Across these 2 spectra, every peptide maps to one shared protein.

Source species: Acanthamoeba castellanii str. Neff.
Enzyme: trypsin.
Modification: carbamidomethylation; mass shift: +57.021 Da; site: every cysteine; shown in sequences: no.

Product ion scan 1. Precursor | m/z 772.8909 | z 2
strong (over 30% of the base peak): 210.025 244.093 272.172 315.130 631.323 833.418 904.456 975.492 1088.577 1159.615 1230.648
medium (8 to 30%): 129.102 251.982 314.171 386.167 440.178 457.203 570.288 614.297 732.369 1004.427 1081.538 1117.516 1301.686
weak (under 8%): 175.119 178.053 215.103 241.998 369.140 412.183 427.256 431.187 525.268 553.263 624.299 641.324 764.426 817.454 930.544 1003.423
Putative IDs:
  NEAAALAATTPMERV (0.99)
Fragment matches: 631.323 y5+; 732.369 y6+; 833.418 y7+; 904.456 y8+; 975.492 y9+; 1088.577 y10+; 1159.615 y11+; 1230.648 y12+; 1301.686 y13+; 244.093 b2+; 315.130 b3+; 386.167 b4+; 457.203 b5+; 570.288 b6+; 641.324 b7+; 614.297 y5-NH3+; 369.140 b4-NH3+; 440.178 b5-NH3+; 553.263 b6-NH3+; 624.299 b7-NH3+

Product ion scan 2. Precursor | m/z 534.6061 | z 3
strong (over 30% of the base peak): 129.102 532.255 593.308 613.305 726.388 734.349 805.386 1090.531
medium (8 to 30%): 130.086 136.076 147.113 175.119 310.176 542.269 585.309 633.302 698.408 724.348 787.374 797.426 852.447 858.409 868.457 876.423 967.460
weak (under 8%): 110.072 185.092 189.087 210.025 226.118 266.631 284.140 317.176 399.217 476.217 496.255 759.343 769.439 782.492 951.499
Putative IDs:
  RNEAAALAATTPMER (0.99)
Fragment matches: 175.119 y1+; 532.255 y4+; 266.631 y4++; 633.302 y5+; 734.349 y6+; 805.386 y7+; 876.423 y8+; 542.269 b5+; 613.305 b6+; 726.388 b7+; 797.426 b8+; 399.217 b8++; 868.457 b9+; 787.374 y7-H2O+; 858.409 y8-H2O+; 951.499 b10-H2O+; 585.309 a6+
Another precursor seems to contribute: TDKMPWYK, 2+, precursor 534.76. Ions: 147.113 y1+; 310.176 y2+; 476.217 b4+; 496.255 y3+; 593.308 y4+; 724.348 y5+; 852.447 y6+

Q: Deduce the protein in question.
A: Inner membrane component domain-containing protein (ACA1_289930, L8HJ72).

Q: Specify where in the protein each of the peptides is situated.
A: RNEAAALAATTPMER (195-209), NEAAALAATTPMERV (196-210).

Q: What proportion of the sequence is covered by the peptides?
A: 16 of the 210 residues, or 8%.